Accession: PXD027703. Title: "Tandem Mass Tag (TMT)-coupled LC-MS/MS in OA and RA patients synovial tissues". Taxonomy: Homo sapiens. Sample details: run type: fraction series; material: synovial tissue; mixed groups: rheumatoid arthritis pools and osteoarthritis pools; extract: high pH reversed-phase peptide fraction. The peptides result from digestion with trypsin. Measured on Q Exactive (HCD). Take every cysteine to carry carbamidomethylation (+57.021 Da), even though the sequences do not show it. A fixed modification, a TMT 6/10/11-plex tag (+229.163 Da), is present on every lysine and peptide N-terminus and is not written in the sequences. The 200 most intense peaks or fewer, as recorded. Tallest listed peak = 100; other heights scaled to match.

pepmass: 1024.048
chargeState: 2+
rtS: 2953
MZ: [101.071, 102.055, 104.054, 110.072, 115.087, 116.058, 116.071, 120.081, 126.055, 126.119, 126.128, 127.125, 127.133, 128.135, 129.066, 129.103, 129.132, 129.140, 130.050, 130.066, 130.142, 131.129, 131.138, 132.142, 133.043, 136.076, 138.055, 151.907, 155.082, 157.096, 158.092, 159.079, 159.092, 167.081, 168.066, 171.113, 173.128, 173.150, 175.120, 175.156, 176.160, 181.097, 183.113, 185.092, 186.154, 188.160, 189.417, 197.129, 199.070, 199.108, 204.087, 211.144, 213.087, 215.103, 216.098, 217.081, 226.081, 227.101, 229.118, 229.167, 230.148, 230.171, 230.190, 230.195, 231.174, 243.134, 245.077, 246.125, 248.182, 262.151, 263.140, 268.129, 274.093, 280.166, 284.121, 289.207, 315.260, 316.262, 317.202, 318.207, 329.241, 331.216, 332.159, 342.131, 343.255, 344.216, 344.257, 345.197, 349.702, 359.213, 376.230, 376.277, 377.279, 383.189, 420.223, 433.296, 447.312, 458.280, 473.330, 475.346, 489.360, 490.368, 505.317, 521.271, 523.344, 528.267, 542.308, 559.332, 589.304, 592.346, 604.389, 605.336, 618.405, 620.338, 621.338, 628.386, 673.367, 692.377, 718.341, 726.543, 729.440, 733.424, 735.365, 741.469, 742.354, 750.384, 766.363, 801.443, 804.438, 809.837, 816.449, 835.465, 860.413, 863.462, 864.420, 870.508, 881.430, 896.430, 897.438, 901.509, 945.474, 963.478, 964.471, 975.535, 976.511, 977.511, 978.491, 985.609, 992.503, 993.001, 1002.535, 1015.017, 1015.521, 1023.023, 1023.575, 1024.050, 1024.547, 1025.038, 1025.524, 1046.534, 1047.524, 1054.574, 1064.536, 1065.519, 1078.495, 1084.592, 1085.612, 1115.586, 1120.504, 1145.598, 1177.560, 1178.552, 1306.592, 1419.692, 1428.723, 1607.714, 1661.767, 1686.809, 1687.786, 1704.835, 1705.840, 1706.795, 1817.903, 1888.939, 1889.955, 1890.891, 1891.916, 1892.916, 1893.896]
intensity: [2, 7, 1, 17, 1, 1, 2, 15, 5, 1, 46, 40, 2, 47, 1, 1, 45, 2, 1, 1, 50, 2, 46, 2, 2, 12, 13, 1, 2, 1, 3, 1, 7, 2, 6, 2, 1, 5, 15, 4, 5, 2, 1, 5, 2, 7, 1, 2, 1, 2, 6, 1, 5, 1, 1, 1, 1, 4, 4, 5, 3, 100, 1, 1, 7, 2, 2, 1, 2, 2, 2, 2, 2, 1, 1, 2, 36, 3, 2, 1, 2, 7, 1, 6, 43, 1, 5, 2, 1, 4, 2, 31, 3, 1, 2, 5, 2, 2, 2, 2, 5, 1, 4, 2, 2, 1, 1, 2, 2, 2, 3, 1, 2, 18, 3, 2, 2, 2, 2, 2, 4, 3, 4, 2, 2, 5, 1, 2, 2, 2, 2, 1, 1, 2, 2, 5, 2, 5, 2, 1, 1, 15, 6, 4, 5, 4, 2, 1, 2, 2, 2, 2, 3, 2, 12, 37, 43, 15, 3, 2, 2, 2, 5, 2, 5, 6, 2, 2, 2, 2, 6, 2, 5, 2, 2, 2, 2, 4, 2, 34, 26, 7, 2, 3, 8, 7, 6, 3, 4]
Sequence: IPSTLEVDVEDVTASSR
Probability: 0.99
Calculated monoisotopic mass: 2046.0684 Da | Bond coverage: 13 of 16 | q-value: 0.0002 | Protein match: Protein THEMIS2 (THEMIS2, Q5TEJ8) | Protein's organism: Homo sapiens | Precursor neutral mass: 2046.081 Da
Explained peaks:
102.055  imm E
126.119  reporter
126.128  reporter
127.125  reporter
127.133  reporter
128.135  reporter
129.132  reporter
129.140  reporter
130.142  reporter
131.138  reporter
132.142  reporter isotope
158.092  y_1-NH3
175.120  y_1
230.171  intact tag
231.174  intact tag isotope
262.151  y_2
315.260  a_1
316.262  a_1 isotope
332.159  y_3-NH3
343.255  b_1
344.257  b_1 isotope
420.223  y_4
521.271  y_5
528.267  internal PSTLE
620.338  y_6
621.338  y_6 isotope
628.386  b_4
718.341  y_7-NH3
735.365  y_7
741.469  b_5
864.420  y_8
870.508  b_6
945.474  y_9-H2O
963.478  y_9
1015.017  p-H2O^2+
1015.521  p-NH3^2+
1078.495  y_10
1084.592  b_8
1177.560  y_11
1306.592  y_12
1419.692  y_13
1686.809  y_16-H2O
1687.786  y_16-NH3
1704.835  y_16
1705.840  y_16 isotope